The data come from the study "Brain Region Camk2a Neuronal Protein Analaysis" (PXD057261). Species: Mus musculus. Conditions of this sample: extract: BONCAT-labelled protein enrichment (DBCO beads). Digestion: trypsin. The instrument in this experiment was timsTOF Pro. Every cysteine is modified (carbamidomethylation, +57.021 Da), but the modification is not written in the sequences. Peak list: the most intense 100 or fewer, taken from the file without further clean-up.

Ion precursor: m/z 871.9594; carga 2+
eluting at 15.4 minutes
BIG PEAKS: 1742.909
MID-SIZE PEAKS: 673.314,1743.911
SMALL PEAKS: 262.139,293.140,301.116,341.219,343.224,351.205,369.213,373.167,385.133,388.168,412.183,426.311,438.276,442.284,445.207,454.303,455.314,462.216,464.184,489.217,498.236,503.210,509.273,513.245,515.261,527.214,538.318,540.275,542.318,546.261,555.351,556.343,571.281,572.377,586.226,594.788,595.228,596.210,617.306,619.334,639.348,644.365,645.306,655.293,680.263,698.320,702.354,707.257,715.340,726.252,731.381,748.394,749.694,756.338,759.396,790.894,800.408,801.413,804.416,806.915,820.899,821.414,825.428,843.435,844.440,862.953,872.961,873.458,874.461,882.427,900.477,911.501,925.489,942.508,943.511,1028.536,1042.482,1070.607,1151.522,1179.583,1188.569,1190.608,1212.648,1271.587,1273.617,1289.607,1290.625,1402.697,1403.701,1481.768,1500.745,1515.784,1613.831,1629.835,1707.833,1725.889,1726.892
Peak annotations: y2 262.139 | b3 341.219 | y3-H2O 373.167 | a4 426.311 | b4 454.303 | y4 462.216 | b5-NH3 538.318 | b5 555.351 | y10²⁺ 594.788 | y11²⁺ 645.306 | y6 673.314 | y7 801.413 | y14-NH3²⁺ 806.915 | b7-H2O 825.428 | b7 843.435 | p-H2O²⁺ 862.953 | y8 900.477 | b8-NH3 925.489 | b8 942.508 | b8 M+1 943.511 | y9 1028.536 | b9 1070.607 | y10 1188.569 | y11-H2O 1271.587 | y11 1289.607 | y12 1402.697 | y12 M+1 1403.701 | b13 1481.768 | y13 1515.784 | y14 1629.835 | p 1742.909 | p M+1 1743.911
Best match: LNLLTCQVKPNAEDK
ID confidence: 99%
Formula: C74H127N21O25S
Calculated mass: 1741.9033 Da
Backbone bonds with an ion: 11 of 14
Protein match: Arf-GAP with SH3 domain, ANK repeat and PH domain-containing protein 1 (Asap1, Q9QWY8)
Position in protein: 383-397
Species: Mus musculus
Measured neutral mass: 1741.904 Da
Stretches of unproven order: P10-N11, A12-E13, D14-K15